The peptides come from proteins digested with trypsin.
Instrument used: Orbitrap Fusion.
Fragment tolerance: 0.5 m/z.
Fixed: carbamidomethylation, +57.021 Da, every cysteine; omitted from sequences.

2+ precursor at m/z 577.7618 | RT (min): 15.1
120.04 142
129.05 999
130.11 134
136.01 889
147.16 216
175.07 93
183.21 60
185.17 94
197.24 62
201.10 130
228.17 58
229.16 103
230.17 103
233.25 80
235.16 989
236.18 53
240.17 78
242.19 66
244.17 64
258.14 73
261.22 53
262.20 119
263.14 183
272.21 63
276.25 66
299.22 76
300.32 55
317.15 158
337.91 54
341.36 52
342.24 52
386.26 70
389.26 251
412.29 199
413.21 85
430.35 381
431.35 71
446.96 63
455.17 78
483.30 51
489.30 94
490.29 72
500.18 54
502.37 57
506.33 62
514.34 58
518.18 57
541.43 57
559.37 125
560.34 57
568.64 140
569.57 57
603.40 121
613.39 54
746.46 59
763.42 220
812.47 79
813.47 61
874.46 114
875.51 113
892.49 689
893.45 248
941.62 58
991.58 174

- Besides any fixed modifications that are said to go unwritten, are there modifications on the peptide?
  The answer is no.

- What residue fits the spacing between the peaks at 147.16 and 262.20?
  The gap is 115.04, which matches aspartate (D), residue mass 115.03.

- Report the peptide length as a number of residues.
  It contains 9 residues.

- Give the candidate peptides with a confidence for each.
  YVECNNLDK (prob. 99%)

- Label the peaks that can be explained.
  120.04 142 n/a
129.05 999 y1-H2O
130.11 134 n/a
136.01 889 n/a
147.16 216 y1
175.07 93 n/a
183.21 60 n/a
185.17 94 n/a
197.24 62 n/a
201.10 130 n/a
228.17 58 n/a
229.16 103 n/a
230.17 103 n/a
233.25 80 n/a
235.16 989 a2
236.18 53 n/a
240.17 78 n/a
242.19 66 n/a
244.17 64 y2-H2O
258.14 73 n/a
261.22 53 n/a
262.20 119 y2
263.14 183 b2
272.21 63 n/a
276.25 66 n/a
299.22 76 n/a
300.32 55 n/a
317.15 158 n/a
337.91 54 n/a
341.36 52 n/a
342.24 52 n/a
386.26 70 n/a
389.26 251 n/a
412.29 199 n/a
413.21 85 n/a
430.35 381 n/a
431.35 71 n/a
446.96 63 y7++
455.17 78 n/a
483.30 51 n/a
489.30 94 y4
490.29 72 n/a
500.18 54 n/a
502.37 57 n/a
506.33 62 n/a
514.34 58 n/a
518.18 57 n/a
541.43 57 n/a
559.37 125 n/a
560.34 57 n/a
568.64 140 prec-H2O++
569.57 57 n/a
603.40 121 y5
613.39 54 n/a
746.46 59 y6-NH3
763.42 220 y6
812.47 79 n/a
813.47 61 n/a
874.46 114 y7-H2O
875.51 113 n/a
892.49 689 y7
893.45 248 b7
941.62 58 n/a
991.58 174 y8

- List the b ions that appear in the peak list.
  b2 and b7.

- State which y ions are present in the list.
  y1, y2, y4, y5, y6, y7 and y8.